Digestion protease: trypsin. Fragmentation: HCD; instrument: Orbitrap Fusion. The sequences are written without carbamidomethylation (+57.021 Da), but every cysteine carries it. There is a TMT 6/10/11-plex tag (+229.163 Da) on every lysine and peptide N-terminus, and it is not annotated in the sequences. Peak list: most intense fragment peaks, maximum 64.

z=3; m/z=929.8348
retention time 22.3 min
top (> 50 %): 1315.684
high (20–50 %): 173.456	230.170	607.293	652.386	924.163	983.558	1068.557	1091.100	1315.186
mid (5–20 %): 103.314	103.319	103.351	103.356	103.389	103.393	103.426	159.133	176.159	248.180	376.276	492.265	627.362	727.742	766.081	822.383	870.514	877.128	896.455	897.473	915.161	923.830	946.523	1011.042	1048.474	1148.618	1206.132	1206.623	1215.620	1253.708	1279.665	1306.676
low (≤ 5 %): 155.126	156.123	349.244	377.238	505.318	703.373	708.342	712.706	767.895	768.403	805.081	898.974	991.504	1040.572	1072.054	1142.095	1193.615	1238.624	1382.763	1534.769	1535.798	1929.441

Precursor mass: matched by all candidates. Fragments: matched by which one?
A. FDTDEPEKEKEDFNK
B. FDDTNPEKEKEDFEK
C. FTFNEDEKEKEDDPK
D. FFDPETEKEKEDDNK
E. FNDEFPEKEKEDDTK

It's B: FDDTNPEKEKEDFEK.

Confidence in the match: 99%
Identified fragments: 230.170 tag ion; 349.244 a1; 376.276 y1; 377.238 b1; 492.265 b2; 505.318 y2; 607.293 b3; 627.362 y6^2+; 652.386 y3; 703.373 b8^2+; 708.342 b4; 727.742 y12^3+; 766.081 y13^3+; 767.895 b9^2+; 768.403 b9^2+ isotope; 822.383 b5; 870.514 y8^2+; 896.455 y5; 923.830 precursor-18^3+; 924.163 precursor-17^3+; 946.523 b10^2+; 983.558 y10^2+; 1011.042 b11^2+; 1040.572 y11^2+; 1048.474 b7; 1068.557 b12^2+; 1091.100 y12^2+; 1142.095 b13^2+; 1148.618 y13^2+; 1206.132 y14^2+; 1206.623 b14^2+; 1253.708 y6; 1382.763 y7; 1534.769 b9